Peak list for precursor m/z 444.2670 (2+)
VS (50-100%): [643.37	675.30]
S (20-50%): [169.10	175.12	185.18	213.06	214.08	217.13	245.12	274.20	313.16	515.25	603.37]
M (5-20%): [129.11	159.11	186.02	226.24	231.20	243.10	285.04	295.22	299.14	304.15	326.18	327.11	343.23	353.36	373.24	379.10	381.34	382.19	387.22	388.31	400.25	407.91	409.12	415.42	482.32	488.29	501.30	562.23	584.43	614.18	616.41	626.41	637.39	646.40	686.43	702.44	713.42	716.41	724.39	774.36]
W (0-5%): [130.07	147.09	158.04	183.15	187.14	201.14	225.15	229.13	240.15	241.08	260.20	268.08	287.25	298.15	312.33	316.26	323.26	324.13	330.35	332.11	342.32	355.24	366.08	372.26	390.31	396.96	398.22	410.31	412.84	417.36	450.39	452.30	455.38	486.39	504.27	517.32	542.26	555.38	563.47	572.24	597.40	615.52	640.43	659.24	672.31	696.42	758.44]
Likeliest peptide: IMQQIVR [very likely]
PTMs: none
Cleavages seen: 6 of 6
Measured neutral mass: 886.519 Da
Residues the ladder does not order: none
Interpreted peaks:
y5: 643.37
a2: 217.13
y1: 175.12
y2: 274.20
y4: 515.25
b2: 245.12
y6: 774.36
y3: 387.22
b3: 373.24
b5: 614.18
b6: 713.42
b4: 501.30
y1-NH3: 158.04
b3-H2O: 355.24

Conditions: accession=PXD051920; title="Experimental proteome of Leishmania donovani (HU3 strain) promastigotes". The sample was taken from Leishmania donovani. The sample: strain: HU3; material: promastigote cells; time: mid-logarithmic growth phase; medium: RPMI with 10% fetal bovine serum and hemin. Peptides were produced with trypsin as the protease. Data were collected on LTQ Orbitrap Velos. MS2 resolution: low (0.5 m/z tolerance).